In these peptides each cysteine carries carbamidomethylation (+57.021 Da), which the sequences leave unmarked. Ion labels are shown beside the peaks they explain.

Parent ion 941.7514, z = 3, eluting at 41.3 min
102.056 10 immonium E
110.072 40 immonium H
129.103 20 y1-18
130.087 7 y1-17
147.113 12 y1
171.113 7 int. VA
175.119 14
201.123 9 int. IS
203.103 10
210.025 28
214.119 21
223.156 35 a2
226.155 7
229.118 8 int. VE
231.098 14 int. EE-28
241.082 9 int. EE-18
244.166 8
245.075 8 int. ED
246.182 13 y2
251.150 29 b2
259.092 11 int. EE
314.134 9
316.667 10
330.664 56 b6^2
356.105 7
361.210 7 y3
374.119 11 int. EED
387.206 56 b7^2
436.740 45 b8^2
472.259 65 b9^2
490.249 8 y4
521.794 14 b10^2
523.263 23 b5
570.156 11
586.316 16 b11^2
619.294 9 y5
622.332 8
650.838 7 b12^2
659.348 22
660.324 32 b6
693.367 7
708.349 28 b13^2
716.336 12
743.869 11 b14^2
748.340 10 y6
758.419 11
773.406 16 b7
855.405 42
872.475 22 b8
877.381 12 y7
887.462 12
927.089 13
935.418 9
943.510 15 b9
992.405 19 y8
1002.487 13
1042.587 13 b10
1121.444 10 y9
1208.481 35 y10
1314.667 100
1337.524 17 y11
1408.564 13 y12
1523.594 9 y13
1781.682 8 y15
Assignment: HISGQHLVAVEEDAESEDEEEEDVK
Confidence in the match: 0.99
PTMs: none; Formula: C116H179N31O51; Calculated mass: 2822.2366 Da; Error: -1.5 ppm; Matched intensity: 69%; Bond coverage: 21 of 24; From protein: Nucleophosmin (NPM1, P06748); Residues: 110-134; Taxon: Homo sapiens; Observed mass: 2822.232 Da; Residues the ladder does not order: H1-I2, S3-Q5

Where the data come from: The sample comes from Homo sapiens. Sample details: material: liver tissue; method: LC-MS/MS, Q Exactive HF. Fragmentation type: HCD.